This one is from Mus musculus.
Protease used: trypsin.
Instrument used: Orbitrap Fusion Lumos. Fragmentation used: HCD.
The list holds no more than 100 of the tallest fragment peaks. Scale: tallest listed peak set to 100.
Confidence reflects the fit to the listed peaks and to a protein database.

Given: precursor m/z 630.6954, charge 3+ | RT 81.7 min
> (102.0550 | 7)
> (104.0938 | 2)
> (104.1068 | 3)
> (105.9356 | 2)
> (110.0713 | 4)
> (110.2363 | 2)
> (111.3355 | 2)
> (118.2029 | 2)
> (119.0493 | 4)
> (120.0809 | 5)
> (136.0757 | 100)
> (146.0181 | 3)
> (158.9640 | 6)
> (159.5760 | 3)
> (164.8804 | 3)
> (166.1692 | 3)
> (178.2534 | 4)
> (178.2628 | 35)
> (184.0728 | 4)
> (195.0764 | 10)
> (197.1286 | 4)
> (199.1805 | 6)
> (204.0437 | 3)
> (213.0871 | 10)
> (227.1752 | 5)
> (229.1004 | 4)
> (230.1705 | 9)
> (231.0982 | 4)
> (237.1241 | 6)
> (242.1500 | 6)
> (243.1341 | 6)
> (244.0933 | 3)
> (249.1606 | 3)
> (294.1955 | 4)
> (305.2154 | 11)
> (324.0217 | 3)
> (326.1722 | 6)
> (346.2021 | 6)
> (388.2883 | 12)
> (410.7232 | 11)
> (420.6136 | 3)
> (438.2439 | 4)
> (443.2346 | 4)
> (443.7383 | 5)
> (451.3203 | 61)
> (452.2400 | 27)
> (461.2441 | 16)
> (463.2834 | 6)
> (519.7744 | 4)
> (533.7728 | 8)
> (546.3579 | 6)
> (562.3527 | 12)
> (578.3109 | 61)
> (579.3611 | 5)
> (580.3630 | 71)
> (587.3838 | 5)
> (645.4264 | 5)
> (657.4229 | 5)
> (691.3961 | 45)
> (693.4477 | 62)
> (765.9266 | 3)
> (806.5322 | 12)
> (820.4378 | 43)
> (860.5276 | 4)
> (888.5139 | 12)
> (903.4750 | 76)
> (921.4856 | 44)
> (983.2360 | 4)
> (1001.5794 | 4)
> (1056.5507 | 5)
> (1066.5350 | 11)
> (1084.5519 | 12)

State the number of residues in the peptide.
It contains 11 residues.

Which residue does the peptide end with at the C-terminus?
Lysine, symbol K.

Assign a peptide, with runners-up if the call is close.
#1 (tmtpro)-SADIETYLLEK(tmtpro) - 99%

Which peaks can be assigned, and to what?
{"y1": 451.3203, "y2": 580.3630, "y3": 693.4477, "y4": 806.5322, "b2": 463.2834, "b3": 578.3109, "b4": 691.3961, "b5": 820.4378, "b6": 921.4856, "b7": 1084.5519, "y2-H2O": 562.3527, "b6-H2O": 903.4750, "b7-H2O": 1066.5350, "a7": 1056.5507, "LL-CO internal": 199.1805, "ET-H2O internal": 213.0871, "LL internal": 227.1752, "ET internal": 231.0982, "IE internal": 243.1341, "imm(E)": 102.0550, "imm(Y)": 136.0757, "whole tag": 305.2154}

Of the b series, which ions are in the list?
b2, b3, b4, b5, b6 and b7.